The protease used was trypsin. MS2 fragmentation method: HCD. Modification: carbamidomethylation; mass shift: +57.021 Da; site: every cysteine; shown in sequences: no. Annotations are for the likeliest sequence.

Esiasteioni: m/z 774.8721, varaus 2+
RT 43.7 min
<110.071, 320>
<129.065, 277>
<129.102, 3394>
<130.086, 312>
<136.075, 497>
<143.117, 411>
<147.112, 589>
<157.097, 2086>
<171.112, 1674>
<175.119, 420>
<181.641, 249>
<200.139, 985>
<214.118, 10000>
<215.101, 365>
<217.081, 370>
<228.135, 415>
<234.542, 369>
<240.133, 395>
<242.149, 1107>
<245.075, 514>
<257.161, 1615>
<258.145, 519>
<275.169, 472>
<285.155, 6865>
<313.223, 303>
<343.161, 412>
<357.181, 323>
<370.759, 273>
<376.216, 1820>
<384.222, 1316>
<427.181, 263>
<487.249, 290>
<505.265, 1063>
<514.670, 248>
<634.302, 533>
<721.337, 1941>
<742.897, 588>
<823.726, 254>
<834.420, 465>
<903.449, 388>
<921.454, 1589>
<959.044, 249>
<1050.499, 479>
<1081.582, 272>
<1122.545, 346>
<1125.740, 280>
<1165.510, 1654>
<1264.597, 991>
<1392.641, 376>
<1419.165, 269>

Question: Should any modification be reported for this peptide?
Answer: Yes, this peptide has carbamylation on the N-terminus.

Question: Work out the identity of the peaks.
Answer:
m/z 147.11: y1
m/z 275.17: y2
m/z 376.22: y3
m/z 505.27: y4
m/z 634.30: y5
m/z 721.34: y6
m/z 834.42: y7
m/z 921.45: y8
m/z 1050.50: y9
m/z 1165.51: y10
m/z 1264.60: y11
m/z 1392.64: y13
m/z 157.10: b1
m/z 214.12: b2
m/z 285.16: b3
m/z 384.22: b4
m/z 130.09: y1-NH3
m/z 258.15: y2-NH3
m/z 487.25: y4-H2O
m/z 903.45: y8-H2O
m/z 129.10: a1
m/z 257.16: a3
m/z 129.07: GA internal
m/z 143.12: AV-CO internal
m/z 171.11: AV internal
m/z 215.10: VD internal
m/z 217.08: ES internal
m/z 228.14: GAV internal
m/z 245.08: DE internal
m/z 343.16: GAVD internal

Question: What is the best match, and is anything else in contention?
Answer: (+43.01)-LGAVDESLSEETQK (0.99)

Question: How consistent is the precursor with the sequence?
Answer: Calculation gives m/z 774.8730, hence an error of -1.2 ppm.

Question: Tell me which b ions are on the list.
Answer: b1, b2, b3 and b4.

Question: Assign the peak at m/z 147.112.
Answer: The signal at m/z 147.112 is annotated y1: the last residue (K), charge 1+.

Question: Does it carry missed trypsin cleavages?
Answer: None present.